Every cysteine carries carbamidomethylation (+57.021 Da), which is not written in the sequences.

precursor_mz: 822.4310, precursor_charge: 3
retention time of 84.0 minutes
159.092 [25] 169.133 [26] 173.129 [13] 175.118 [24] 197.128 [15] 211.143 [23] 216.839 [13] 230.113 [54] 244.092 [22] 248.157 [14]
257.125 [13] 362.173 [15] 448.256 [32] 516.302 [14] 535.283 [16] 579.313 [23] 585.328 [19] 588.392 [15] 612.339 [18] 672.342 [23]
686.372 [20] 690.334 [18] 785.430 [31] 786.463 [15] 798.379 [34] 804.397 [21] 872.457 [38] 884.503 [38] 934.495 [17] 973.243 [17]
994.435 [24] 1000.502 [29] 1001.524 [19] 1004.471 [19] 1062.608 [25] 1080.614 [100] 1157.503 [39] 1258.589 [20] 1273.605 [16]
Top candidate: KLDVETWQQEQPVVLHTWTK (confidence 99%)
Theoretical neutral mass: 2464.2751 Da
Error: -1.6 ppm
Explained intensity: 39%
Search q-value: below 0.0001
Protein match: Zinc finger ZZ-type and EF-hand domain-containing protein 1 (ZZEF1, O43149)
Protein positions: 1078-1097
Taxon: Homo sapiens
Neutral mass: 2464.271 Da
Peak assignments:
- y2, 248.157
- y4, 535.283
- y5, 672.342
- y6, 785.430
- y7, 884.503
- y9, 1080.614
- b5, 585.328
- b6, 686.372
- b7, 872.457
- b8, 1000.502
- y9-H2O, 1062.608
- Imm-W, 159.092

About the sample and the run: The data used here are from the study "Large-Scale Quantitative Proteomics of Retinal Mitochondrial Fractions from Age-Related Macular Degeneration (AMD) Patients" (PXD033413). Material from Homo sapiens was analysed. Recorded for this sample: material: retinal pigment epithelium, organelle-enriched fraction; clinical group: no AMD (Minnesota Grading System stage 1). The protein sample was treated with trypsin for digestion. Tandem mass spectra were obtained on Orbitrap Fusion Lumos.